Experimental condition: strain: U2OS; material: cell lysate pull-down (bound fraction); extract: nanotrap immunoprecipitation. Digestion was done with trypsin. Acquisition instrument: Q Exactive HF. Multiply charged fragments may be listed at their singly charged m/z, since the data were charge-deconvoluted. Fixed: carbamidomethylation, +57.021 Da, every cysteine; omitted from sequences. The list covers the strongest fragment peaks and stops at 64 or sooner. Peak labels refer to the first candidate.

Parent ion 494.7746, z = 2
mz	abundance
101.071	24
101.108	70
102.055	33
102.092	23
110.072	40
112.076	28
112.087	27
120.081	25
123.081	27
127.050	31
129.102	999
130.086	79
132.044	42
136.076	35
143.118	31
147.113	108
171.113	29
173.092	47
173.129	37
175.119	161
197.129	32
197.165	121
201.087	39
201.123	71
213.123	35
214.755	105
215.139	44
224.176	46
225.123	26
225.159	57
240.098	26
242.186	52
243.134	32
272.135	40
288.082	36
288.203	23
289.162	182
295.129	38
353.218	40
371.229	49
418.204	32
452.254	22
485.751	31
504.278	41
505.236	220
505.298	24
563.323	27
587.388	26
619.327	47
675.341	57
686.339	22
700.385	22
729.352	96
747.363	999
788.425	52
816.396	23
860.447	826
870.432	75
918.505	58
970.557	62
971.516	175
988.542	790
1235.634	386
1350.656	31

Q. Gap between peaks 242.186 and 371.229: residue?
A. A difference of 129.043 is observed; it matches glutamate (E), residue mass 129.043.

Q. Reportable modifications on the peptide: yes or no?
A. No, there is none to report.

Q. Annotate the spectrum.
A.
| m/z | ion |
|---|---|
| 175.119 | y1 +R |
| 289.162 | y2 +N |
| 418.204 | y3 +E |
| 505.236 | y4 +S |
| 747.363 | y6 +EL |
| 860.447 | y7 +L |
| 242.186 | b2 +KL |
| 371.229 | b3 +E |
| 700.385 | b6 +LSE |
| 272.135 | y2-NH3 |
| 729.352 | y6-H2O |
| 224.176 | b2-H2O |
| 225.159 | b2-NH3 |
| 353.218 | b3-H2O |
| 101.108 | a1 |
| 988.542 | p |
| 173.129 | int. LS-CO |
| 201.123 | int. LS |
| 215.139 | int. LE-CO |
| 225.123 | int. LE-H2O |
| 243.134 | int. LE |
| 102.055 | imm. E |
| 112.087 | imm. R-NH3 |

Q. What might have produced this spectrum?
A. KLELSENR
ID confidence: 0.99
Lower-ranked matches: -

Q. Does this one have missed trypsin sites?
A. Uncut after K1; total 1.

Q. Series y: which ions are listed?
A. y1, y2, y3, y4, y6 and y7.

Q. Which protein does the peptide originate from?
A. Acidic leucine-rich nuclear phosphoprotein 32 family member B (ANP32B, Q92688), residues 68 to 75.